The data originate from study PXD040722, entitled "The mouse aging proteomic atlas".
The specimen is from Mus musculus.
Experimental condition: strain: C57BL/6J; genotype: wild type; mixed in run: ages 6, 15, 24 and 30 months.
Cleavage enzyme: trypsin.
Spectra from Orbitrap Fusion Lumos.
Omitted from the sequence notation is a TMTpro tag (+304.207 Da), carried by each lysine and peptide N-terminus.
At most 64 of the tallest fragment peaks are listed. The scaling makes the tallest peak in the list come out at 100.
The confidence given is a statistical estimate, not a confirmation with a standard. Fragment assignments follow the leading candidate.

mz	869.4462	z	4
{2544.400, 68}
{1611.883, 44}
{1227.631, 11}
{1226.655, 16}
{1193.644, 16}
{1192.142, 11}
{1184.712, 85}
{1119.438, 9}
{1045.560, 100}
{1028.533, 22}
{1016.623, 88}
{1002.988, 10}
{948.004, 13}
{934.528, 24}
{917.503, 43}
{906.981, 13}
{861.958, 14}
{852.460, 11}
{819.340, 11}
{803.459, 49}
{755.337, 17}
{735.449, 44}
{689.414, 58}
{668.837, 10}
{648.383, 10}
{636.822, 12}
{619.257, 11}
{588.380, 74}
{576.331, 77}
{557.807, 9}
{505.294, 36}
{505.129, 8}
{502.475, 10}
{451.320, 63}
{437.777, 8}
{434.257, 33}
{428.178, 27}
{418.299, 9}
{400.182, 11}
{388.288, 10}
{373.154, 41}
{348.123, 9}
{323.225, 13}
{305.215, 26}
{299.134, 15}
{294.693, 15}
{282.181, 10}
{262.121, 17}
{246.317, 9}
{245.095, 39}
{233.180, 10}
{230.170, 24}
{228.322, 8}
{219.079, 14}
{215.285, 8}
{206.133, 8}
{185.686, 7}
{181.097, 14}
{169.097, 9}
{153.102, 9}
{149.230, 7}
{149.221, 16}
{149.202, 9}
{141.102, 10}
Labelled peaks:
m/z 451.320: y1 +K
m/z 588.380: y2 +H
m/z 294.693: y2^2+
m/z 735.449: y3 +F
m/z 1016.623: y6 +PAL
m/z 1184.712: y8 +PA
m/z 1611.883: y12
m/z 434.257: b1 +E
m/z 505.294: b2 +A
m/z 576.331: b3 +A
m/z 689.414: b4 +L
m/z 803.459: b5 +N
m/z 917.503: b6 +N
m/z 1045.560: b7 +Q
m/z 861.958: y13-18^2+
m/z 1028.533: b7-17
m/z 141.102: internal PA-28
m/z 169.097: internal PA
m/z 219.079: internal M(+15.99)A
m/z 245.095: internal PM(+15.99)
m/z 282.181: internal PAL
m/z 299.134: internal PSN
m/z 348.123: internal M(+15.99)AE
m/z 373.154: internal QPM(+15.99)
m/z 428.178: internal EPSN
m/z 619.257: internal PM(+15.99)QVM(+15.99)
m/z 305.215: whole tag
Possible sequences:
- EAALNNQPM(+15.99)QVM(+15.99)AEPSNEPAPALFHK (confidence 99%)
Elemental formula: C139[13C]14H242N36[15N]4O47S2; Mass error: -0.3 ppm; Share of listed intensity explained: 68%; Backbone bonds with an ion: 13 of 25; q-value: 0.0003; Source protein: Histone-lysine N-methyltransferase Smyd1 (Smyd1, P97443); Residues: 463-488; Protein's organism: Mus musculus; Residues the ladder does not order: P8-E14, P15-E18, P19-A20, P21-L23